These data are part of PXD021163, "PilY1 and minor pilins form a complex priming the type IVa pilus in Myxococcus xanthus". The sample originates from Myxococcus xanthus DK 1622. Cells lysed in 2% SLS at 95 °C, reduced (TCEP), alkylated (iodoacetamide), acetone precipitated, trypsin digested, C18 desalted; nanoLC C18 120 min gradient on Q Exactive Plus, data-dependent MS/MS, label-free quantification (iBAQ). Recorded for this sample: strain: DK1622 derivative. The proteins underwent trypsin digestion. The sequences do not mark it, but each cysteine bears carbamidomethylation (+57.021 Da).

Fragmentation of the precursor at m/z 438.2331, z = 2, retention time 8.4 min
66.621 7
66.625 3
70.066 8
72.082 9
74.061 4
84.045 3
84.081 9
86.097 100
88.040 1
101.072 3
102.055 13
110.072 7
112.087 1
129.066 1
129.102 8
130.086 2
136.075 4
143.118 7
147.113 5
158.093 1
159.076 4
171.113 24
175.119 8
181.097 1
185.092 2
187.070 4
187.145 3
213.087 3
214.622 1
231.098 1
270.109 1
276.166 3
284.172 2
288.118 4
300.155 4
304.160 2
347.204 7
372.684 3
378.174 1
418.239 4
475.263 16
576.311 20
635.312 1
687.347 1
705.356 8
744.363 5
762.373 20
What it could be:
* LGETGAATR (99%)
PTMs: none | Formula: C35H62N12O14 | Mass error: +0.9 ppm | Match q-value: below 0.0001 | Source protein: Lipid-A-disaccharide synthase (lpxB, Q1D393) | Protein's organism: Myxococcus xanthus
Peak identities:
mz,ion
86.10,immonium L/I
171.11,b2
762.37,y8
576.31,y6
475.26,y5
102.06,immonium E
705.36,y7
175.12,y1
143.12,a2
347.20,y3
744.36,y8-H2O
418.24,y4
187.07,int GE
300.16,b3
288.12,int GET
74.06,immonium T
159.08,int TG
276.17,y2
101.07,int GA-CO
372.68,y8-H2O 2+
84.05,immonium E-H2O
213.09,int ET-H2O
129.07,int GA
231.10,int ET
687.35,y7-H2O
112.09,immonium R-NH3
270.11,int GET-H2O
158.09,y1-NH3